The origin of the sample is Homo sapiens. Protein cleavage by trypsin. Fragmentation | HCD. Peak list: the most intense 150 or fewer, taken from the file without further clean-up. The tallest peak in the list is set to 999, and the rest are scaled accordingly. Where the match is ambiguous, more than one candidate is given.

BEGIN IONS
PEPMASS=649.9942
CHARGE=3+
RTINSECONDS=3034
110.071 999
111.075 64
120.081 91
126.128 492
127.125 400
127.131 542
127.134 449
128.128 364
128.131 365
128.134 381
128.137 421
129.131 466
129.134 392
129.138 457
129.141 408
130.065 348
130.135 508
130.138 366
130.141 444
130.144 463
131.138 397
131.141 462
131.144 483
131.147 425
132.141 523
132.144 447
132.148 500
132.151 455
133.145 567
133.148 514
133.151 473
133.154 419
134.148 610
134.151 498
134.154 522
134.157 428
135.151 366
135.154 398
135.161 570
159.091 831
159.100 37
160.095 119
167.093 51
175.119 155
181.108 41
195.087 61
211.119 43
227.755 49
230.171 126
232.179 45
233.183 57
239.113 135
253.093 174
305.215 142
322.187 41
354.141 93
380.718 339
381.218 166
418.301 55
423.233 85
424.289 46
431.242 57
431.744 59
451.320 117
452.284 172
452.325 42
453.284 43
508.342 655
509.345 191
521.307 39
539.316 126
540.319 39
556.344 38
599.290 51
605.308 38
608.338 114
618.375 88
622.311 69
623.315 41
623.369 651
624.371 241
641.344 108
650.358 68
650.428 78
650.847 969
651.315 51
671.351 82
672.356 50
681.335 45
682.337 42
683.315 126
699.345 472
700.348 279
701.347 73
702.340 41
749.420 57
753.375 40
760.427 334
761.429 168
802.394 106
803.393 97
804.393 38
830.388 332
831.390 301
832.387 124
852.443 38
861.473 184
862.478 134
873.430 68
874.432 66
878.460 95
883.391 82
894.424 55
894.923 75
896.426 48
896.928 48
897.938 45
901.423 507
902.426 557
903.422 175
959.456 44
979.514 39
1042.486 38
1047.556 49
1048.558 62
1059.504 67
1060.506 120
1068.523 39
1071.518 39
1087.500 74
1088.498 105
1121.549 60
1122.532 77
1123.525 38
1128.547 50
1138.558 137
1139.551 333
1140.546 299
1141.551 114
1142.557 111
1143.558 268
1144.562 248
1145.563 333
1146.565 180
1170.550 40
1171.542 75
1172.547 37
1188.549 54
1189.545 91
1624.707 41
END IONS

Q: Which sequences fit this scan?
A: (tmtpro)-FSC(cam)MAWTHDGK(tmtpro) (prob. 99%)

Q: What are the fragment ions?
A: 451.320: y1; 508.342: y2; 623.369: y3; 760.427: y4; 380.718: y4^2; 861.473: y5; 431.242: y5^2; 1047.556: y6; 452.284: b1; 539.316: b2; 699.345: b3; 830.388: b4; 901.423: b5; 1087.500: b6; 1188.549: b7; 521.307: b2-18; 681.335: b3-18; 1170.550: b7-18; 424.289: a1; 671.351: a3; 802.394: a4; 873.430: a5; 1059.504: a6; 211.119: internal-TH-28; 239.113: internal-TH; 253.093: internal-HD; 354.141: internal-THD; 110.071: Imm-H; 120.081: Imm-F; 159.091: Imm-W; 305.215: tag ion; 126.128: tag reporter; 127.125: tag reporter; 127.131: tag reporter; 127.134: tag reporter; 128.128: tag reporter; 128.131: tag reporter; 128.134: tag reporter; 128.137: tag reporter; 129.131: tag reporter; 129.134: tag reporter; 129.138: tag reporter; 129.141: tag reporter; 130.135: tag reporter; 130.138: tag reporter; 130.141: tag reporter; 130.144: tag reporter; 131.138: tag reporter; 131.141: tag reporter; 131.144: tag reporter; 131.147: tag reporter; 132.141: tag reporter; 132.144: tag reporter; 132.148: tag reporter; 132.151: tag reporter; 133.145: tag reporter; 133.148: tag reporter; 133.151: tag reporter; 133.154: tag reporter; 134.148: tag reporter; 134.151: tag reporter; 134.154: tag reporter; 134.157: tag reporter; 135.151: tag reporter; 135.154: tag reporter; 135.161: tag reporter; 111.075: Imm-H 13C; 160.095: Imm-W 13C; 381.218: y4^2 13C; 431.744: y5^2 13C; 452.325: y1 13C; 453.284: b1 13C; 509.345: y2 13C; 540.319: b2 13C; 624.371: y3 13C; 672.356: a3 13C; 700.348: b3 13C; 701.347: b3 13C2; 761.429: y4 13C; 803.393: a4 13C; 804.393: a4 13C2; 831.390: b4 13C; 832.387: b4 13C2; 862.478: y5 13C; 874.432: a5 13C; 902.426: b5 13C; 903.422: b5 13C2; 1048.558: y6 13C
Another precursor seems to contribute: (tmtpro)-LAEMETFR (2+, m/z 650.85): 175.119: y1; 322.187: y2; 423.233: y3; 618.375: b3; 683.315: y5; 749.420: b4; 878.460: b5; 979.514: b6